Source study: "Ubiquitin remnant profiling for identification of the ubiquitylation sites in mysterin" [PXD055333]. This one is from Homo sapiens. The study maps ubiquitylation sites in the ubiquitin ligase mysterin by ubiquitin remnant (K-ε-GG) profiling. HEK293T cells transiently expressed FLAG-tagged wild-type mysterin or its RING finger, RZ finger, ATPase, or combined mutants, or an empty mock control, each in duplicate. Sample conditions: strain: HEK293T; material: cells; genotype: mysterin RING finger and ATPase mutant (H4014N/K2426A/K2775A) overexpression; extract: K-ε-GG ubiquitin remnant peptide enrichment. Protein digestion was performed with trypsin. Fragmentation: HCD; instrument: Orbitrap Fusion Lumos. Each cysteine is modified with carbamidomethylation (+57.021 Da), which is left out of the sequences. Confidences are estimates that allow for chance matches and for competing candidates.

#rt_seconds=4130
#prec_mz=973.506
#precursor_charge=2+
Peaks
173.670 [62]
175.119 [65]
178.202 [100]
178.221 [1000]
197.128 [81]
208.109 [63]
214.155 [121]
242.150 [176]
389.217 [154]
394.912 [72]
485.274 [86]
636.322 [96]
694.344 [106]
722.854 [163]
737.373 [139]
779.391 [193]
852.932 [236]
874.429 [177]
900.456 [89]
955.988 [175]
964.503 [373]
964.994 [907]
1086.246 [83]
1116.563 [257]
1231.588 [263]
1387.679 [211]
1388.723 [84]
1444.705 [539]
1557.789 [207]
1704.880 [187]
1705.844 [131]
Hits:
- QIFLGGVDK[+114.0429]HTQFWR [0.99]
PTMs: a diglycine remnant of ubiquitin on K9
Calculated mass: 1944.9959 Da
Matched intensity: 68%
Bond coverage: 10 of 14
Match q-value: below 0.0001
Measured neutral mass: 1944.997 Da
Order not shown by the fragments: Q1-I2, G6-V7, Q12-W14
Annotated peaks: [(175.12, "y1"), (214.16, "a2"), (242.15, "b2"), (389.22, "b3"), (485.27, "b4-17"), (636.32, "y4"), (694.34, "y10^2"), (722.85, "y11^2"), (737.37, "y5"), (779.39, "y12^2"), (852.93, "y13^2"), (874.43, "y6"), (964.50, "parent-18^2"), (964.99, "parent-17^2"), (1116.56, "y7"), (1231.59, "y8"), (1387.68, "y10"), (1444.71, "y11"), (1557.79, "y12")]